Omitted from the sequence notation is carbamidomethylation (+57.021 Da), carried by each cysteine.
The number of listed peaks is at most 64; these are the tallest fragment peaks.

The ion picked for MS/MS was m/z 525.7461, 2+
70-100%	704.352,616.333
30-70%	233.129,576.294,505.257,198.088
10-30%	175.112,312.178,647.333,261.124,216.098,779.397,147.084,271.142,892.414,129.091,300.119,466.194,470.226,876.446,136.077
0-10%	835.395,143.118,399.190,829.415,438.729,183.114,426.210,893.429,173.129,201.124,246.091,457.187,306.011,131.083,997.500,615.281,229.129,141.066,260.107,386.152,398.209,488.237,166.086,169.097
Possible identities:
#1 ASGMGAAGAMAR (99%)
Modified residues: none
Monoisotopic mass: 1049.4746 Da
Share of listed intensity explained: 45%
Backbone bonds with an ion: 6 of 11
Taxon: Brucella abortus
Order not shown by the fragments: A1-S2, G8-R12
Annotated peaks: 505.257 y5, 576.294 y6, 647.333 y7, 704.352 y8, 835.395 y9, 892.414 y10, 216.098 b3, 229.129 y2-NH3, 488.237 y5-NH3, 141.066 b2-H2O, 198.088 b3-H2O, 386.152 b5-H2O, 457.187 b6-H2O, 131.083 a2, 246.091 internal-GMG, 260.107 internal-MGA, 271.142 internal-AAGA

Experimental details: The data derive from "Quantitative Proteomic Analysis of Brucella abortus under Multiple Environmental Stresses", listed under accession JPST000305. This sample is of Brucella abortus origin. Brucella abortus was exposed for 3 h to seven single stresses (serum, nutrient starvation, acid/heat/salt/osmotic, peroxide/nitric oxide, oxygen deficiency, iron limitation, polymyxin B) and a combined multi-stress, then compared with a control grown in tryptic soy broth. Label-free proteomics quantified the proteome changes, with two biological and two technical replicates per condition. Sample conditions: strain: 104-M; material: cells. Cleaved with trypsin. Measured on Q Exactive.